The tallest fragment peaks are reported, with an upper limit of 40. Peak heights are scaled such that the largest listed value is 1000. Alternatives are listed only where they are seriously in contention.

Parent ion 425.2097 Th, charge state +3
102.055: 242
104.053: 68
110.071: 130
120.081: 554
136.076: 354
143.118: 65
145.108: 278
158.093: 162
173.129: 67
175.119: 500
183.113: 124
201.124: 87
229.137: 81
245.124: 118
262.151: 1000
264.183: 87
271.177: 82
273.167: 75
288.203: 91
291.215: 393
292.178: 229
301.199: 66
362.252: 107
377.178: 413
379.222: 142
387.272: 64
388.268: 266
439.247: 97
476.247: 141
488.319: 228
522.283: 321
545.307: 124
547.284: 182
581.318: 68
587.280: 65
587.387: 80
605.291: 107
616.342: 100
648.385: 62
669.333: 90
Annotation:
| m/z | ion |
|---|---|
| 175.119 | y1 |
| 262.151 | y2 |
| 377.178 | y3 |
| 476.247 | y4 |
| 605.291 | y5 |
| 292.178 | b1 |
| 439.247 | b2 |
| 669.333 | b4 |
| 158.093 | y1-NH3 |
| 245.124 | y2-NH3 |
| 587.280 | y5-H2O |
| 522.283 | b3-H2O |
| 264.183 | a1 |
| 102.055 | Imm-E |
| 120.081 | Imm-F |
| 145.108 | cleaved tag |
Leading candidate: [+144.1021]-FFTEEVDSR (99%)
Elemental formula: C54[13C]3H84N13[15N]O19
Monoisotopic mass: 1272.6108 Da
Mass error: -2.8 ppm
Explained intensity: 59%
Bond coverage: 7 of 8
Observed mass: 1272.607 Da
Order not fixed by the main ion series: T3-E4

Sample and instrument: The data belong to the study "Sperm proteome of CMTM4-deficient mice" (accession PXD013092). The sample under study is from Mus musculus. Recorded for this sample: material: sperm; itraq mix: Cmtm4 knockout and wild type. Cleavage enzyme: trypsin. Acquisition was done on Q Exactive.